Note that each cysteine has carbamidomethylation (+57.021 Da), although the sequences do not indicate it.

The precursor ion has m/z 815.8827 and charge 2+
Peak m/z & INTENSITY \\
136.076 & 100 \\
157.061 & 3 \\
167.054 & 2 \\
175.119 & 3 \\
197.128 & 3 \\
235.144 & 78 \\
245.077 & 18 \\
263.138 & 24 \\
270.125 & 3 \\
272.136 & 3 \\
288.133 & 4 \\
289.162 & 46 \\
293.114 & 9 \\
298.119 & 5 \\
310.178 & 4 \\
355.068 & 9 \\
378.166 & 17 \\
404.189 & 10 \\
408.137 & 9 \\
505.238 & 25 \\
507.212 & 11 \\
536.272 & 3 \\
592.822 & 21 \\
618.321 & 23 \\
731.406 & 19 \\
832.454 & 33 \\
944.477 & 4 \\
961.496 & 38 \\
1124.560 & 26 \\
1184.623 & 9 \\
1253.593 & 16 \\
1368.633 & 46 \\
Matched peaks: 175.119 [y1]; 289.162 [y2]; 404.189 [y3]; 505.238 [y4]; 618.321 [y5]; 731.406 [y6]; 832.454 [y7]; 961.496 [y8]; 1124.560 [y9]; 1253.593 [y10]; 1368.633 [y11]; 263.138 [b2]; 378.166 [b3]; 507.212 [b4]; 272.136 [y2-NH3]; 944.477 [y8-NH3]; 235.144 [a2]; 245.077 [internal DE]; 293.114 [internal EY]; 136.076 [imm(Y)]
Possible sequences:
1) YVDEYETLLTDNR (high, 99%)
Modifications: none
Calculated mass: 1629.7522 Da
Precursor mass error: -0.8 ppm
Share of listed intensity explained: 88%
Cleavages seen: 11 of 12
Order taken from the database: Y1-V2

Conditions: The peptides result from digestion with trypsin. The instrument was Q Exactive HF, and the fragmentation method was HCD.